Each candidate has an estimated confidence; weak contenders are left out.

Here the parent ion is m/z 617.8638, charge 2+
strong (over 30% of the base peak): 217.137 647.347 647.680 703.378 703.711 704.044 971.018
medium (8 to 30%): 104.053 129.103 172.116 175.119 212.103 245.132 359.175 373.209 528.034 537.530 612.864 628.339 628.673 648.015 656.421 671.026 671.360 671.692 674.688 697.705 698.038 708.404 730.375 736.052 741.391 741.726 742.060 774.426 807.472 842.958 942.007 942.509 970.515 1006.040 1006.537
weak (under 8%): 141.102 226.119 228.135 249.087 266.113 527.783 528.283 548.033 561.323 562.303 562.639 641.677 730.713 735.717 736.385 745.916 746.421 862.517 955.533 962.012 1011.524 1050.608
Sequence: IADKVVVHPEK
Probability correct: 90%
Other possibilities: none
PTMs: none
Molecular formula: C56H95N15O16
Precursor error: +4.0 ppm
Matched intensity: 6%
Source protein: Ferredoxin (porF, Q6LX50)
Species: Methanococcus maripaludis
Observed mass: 1233.713 Da
Explained peaks:
373.209	y3
708.404	y6
807.472	y7
1050.608	y9
561.323	y10++
862.517	b8
129.103	y1-H2O

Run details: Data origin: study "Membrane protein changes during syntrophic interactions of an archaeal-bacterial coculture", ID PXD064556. The study's record names Nitratidesulfovibrio vulgaris str. Hildenborough and Methanococcus maripaludis S2. Sample conditions: treatment: monoculture; material: whole cells; medium: CCMA medium, anaerobic, 37 °C; time: stationary phase. The proteins were cleaved with trypsin. Data were collected with HCD fragmentation on Orbitrap Exploris 480.